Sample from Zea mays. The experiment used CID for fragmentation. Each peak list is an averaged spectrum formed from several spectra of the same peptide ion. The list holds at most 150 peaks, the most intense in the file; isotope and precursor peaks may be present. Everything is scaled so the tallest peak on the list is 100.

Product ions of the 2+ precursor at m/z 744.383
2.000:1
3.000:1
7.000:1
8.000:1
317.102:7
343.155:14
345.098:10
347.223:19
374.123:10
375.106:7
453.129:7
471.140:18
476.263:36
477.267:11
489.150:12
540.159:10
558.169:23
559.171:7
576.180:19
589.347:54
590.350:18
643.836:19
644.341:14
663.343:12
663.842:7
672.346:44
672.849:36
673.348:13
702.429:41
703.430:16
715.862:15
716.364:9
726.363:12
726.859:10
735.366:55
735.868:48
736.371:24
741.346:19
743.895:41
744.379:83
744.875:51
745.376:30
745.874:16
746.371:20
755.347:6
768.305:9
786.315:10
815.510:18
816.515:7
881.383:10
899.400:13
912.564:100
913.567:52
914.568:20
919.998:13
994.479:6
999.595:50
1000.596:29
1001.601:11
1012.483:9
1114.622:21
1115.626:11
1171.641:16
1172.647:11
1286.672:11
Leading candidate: GSGN(deam)GDSPLLLESIK - 99%
Share of listed intensity explained: 89%
Backbone bonds with an ion: 12 of 14
Order not fixed by the main ion series: S13-K15
Fragment annotation: 912.564 y8, 744.379 precursor 2+, 735.366 precursor-H2O 2+, 589.347 y5, 913.567 y8 M+1, 744.875 precursor 2+ M+1, 999.595 y9, 735.868 precursor-H2O 2+ M+1, 672.346 y13 2+, 702.429 y6, 672.849 y13 2+ M+1, 476.263 y4, 745.376 precursor 2+ M+2, 1000.596 y9 M+1, 736.371 precursor-H2O 2+ M+2, 558.169 b7-H2O, 1114.622 y10, 914.568 y8 M+2, 576.180 b7, 347.223 y3, 643.836 y12 2+, 471.140 b6-H2O, 590.350 y5 M+1, 815.510 y7, 745.874 precursor 2+ M+3, 1171.641 y11, 703.430 y6 M+1, 715.862 y14 2+, 644.341 y12 2+ M+1, 899.400 b10, 673.348 y13 2+ M+2, 489.150 b6, 663.343 y13-H2O 2+, 1001.601 y9 M+2, 1115.626 y10 M+1, 477.267 y4 M+1, 1172.647 y11 M+1, 1286.672 y12, 786.315 b9, 374.123 b5, 881.383 b10-H2O, 345.098 int. GN(deam)GD, 768.305 b9-H2O, 716.364 y14 2+ M+1, 1012.483 b11, 559.171 b7-H2O M+1, 375.106 int. N(deam)GDS, 317.102 b4, 816.515 y7 M+1, 663.842 y13-H2O 2+ M+1, 994.479 b11-H2O